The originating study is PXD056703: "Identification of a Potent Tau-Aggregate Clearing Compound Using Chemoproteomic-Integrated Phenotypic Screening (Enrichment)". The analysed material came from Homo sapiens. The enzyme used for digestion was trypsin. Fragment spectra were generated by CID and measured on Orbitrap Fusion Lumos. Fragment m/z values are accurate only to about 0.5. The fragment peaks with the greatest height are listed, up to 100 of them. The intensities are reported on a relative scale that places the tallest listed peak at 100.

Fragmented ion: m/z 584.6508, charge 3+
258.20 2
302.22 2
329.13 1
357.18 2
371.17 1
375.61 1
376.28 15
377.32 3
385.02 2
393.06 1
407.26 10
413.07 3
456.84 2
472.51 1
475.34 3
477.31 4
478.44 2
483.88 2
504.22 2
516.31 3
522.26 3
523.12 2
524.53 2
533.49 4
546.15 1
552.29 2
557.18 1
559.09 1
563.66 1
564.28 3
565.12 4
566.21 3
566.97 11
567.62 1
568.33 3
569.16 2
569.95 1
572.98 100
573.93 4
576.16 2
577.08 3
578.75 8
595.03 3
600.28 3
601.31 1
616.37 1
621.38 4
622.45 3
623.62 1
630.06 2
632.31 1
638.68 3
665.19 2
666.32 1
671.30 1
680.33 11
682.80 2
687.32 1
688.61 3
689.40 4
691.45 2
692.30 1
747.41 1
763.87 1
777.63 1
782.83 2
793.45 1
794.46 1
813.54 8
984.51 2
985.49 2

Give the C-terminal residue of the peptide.
It is lysine (K).

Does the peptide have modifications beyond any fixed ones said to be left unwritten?
Yes, namely a TMT 6/10/11-plex tag on K15.

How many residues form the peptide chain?
Peptide length = 15 residues.

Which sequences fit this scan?
#1 VAAETQSPSLFGSTK(tmt)	0.99

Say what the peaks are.
376.28 -> y1 | 377.32 -> y1 M+1 | 477.31 -> y2 | 533.49 -> y8²⁺ | 564.28 -> y3 | 578.75 -> parent-H2O³⁺ | 595.03 -> b12²⁺ | 600.28 -> b6 | 601.31 -> b6 M+1 | 621.38 -> y4 | 984.51 -> b10 | 985.49 -> b10 M+1

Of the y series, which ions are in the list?
y1, y2, y3, y4 and y8.

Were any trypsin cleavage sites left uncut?
Missed cleavages: none.